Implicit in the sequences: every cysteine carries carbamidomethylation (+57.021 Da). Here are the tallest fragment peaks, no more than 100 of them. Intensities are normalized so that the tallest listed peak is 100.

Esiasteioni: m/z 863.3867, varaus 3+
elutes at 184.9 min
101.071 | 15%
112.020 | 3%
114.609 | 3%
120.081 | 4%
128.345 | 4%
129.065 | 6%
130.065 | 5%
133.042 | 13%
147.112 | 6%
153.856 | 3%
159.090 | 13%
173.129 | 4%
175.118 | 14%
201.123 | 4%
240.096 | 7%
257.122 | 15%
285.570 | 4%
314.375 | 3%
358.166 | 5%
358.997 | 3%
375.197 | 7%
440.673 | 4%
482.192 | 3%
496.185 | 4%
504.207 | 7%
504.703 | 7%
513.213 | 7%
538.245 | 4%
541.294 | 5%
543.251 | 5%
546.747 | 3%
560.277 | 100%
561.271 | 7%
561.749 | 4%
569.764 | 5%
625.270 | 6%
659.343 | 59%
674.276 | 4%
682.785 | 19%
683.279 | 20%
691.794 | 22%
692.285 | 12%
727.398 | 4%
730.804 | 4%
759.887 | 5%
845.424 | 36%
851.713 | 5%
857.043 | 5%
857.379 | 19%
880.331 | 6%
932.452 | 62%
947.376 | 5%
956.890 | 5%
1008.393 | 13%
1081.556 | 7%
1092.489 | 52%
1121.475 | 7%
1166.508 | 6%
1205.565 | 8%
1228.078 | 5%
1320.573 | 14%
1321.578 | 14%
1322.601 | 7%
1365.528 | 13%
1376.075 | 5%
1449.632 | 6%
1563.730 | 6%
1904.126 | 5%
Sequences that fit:
- QQNTCHQQLEDLCSWVGQAER at M+1, probability 90%
Modified residues: only the fixed ones; Theoretical neutral mass: 2586.1340 Da; Bonds covered: 11 of 20; Organism: Homo sapiens
Identified fragments: 101.071 is a1 | 133.042 is imm. C(cam) | 159.090 is imm. W | 175.118 is y1 | 240.096 is b2-NH3 | 257.122 is b2 | 358.166 is y3-NH3 | 375.197 is y3 | 440.673 is b7-NH3++ | 504.207 is b8-H2O++ | 504.703 is b8-NH3++ | 513.213 is b8++ | 543.251 is y5-NH3 | 546.747 is y9++ | 560.277 is y5 | 569.764 is b9++ | 625.270 is b10-H2O++ | 659.343 is y6 | 682.785 is b11-H2O++ | 683.279 is b11-NH3++ | 691.794 is b11++ | 845.424 is y7 | 857.043 is parent-H2O+++ | 857.379 is parent-NH3+++ | 880.331 is b7-NH3 | 932.452 is y8 | 1008.393 is b8-NH3 | 1092.489 is y9 | 1121.475 is b9-NH3 | 1205.565 is y10 | 1365.528 is b11-NH3 | 1449.632 is y12

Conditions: This one is from Homo sapiens. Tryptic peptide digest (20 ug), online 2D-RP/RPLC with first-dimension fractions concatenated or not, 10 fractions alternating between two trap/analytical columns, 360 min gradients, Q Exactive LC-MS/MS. Sample details: fraction: 05. Enzyme: trypsin. The peptide ions were fragmented by HCD.